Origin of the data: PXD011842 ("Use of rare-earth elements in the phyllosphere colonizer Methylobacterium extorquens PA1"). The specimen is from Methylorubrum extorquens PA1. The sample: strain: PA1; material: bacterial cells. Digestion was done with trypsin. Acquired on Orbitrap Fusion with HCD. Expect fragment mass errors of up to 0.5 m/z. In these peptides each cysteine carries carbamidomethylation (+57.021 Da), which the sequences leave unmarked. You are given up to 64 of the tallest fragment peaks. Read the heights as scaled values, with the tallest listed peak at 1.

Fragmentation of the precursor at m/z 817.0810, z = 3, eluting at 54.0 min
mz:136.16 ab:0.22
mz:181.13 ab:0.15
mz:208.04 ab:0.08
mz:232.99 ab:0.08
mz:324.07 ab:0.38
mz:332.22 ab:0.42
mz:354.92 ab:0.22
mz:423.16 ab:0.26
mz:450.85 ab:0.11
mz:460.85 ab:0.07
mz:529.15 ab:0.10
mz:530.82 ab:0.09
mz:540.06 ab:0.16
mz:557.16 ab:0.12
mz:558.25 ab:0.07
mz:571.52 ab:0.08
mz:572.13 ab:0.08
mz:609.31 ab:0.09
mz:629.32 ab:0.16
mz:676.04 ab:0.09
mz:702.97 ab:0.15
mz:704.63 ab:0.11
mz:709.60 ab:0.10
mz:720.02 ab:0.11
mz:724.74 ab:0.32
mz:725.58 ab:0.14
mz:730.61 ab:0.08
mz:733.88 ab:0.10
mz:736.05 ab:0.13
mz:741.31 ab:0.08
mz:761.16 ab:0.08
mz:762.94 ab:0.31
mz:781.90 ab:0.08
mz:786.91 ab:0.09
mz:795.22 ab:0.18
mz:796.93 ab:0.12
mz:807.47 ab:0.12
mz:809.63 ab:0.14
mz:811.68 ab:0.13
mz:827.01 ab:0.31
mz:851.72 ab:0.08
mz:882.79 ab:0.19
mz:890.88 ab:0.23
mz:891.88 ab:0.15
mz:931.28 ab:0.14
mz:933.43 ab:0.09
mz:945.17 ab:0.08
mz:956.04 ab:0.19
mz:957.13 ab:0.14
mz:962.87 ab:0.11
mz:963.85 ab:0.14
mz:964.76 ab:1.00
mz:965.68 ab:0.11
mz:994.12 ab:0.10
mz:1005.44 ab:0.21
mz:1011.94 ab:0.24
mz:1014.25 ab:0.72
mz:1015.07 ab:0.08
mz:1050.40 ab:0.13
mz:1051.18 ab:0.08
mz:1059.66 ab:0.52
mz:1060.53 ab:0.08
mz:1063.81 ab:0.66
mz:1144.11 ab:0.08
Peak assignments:
136.16,immonium Y
324.07,b2
332.22,y3-NH3
423.16,b3
709.60,y19^3
720.02,y13^2
762.94,y20^3
827.01,y15^2
890.88,y16^2
964.76,y17^2
1014.25,y18^2
1059.66,y10
1060.53,y10 isotope
1063.81,y19^2
Best match: YCVVFQTLNHKPELSVNASRS
Posterior probability: 99%
Modifications: only the fixed ones
Molecular formula: C107H169N31O33S
Precursor error: -0.3 ppm
Share of listed intensity explained: 46%
Measured neutral mass: 2448.221 Da
Residues the ladder does not order: T7-L8, N9-K11, P12-S21